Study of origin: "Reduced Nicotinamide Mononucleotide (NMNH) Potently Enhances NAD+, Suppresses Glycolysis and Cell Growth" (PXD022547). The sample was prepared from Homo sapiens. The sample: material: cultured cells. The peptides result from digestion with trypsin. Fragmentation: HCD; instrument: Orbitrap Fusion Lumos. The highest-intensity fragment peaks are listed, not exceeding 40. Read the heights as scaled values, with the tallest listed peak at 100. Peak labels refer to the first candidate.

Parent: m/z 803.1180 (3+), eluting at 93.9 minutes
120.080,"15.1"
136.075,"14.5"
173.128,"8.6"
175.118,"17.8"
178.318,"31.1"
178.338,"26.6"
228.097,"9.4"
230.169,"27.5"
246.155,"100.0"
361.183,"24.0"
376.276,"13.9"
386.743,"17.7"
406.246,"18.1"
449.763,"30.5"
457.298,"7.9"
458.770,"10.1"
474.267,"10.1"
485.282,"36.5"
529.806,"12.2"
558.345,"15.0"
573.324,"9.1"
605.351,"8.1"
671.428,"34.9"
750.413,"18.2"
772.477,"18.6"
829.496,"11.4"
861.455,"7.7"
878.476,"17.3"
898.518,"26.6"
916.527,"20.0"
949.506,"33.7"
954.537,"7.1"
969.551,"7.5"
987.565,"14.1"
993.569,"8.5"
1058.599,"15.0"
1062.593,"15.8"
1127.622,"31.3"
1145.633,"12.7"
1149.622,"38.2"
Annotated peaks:
246.155	y2
1149.622	y10
671.428	b4
949.506	y8
1127.622	b10-H2O
230.169	whole tag
898.518	b7-H2O
361.183	y3
916.527	b7
772.477	b5
750.413	y6
175.118	y1
878.476	y7
1062.593	y9
558.345	b3
1058.599	b9
136.075	imm Y
987.565	b8
1145.633	b10
829.496	b6
474.267	y4
457.298	b2
969.551	b8-H2O
Peptide: (+229.16)-QVTITGSAASISLAQYLIN(+0.98)AR
Assignment confidence: 0.99
Mods: a TMT 6/10/11-plex tag on the N-terminus and deamidation on N19; Chemical formula: C103[13C]4H180N27[15N]O34; Calculated monoisotopic mass: 2406.3321 Da; Intensity explained: 66%; Bonds covered: 18 of 20; Precursor neutral mass: 2406.332 Da; Residues whose order the peaks leave open: Q1-V2, Y16-L17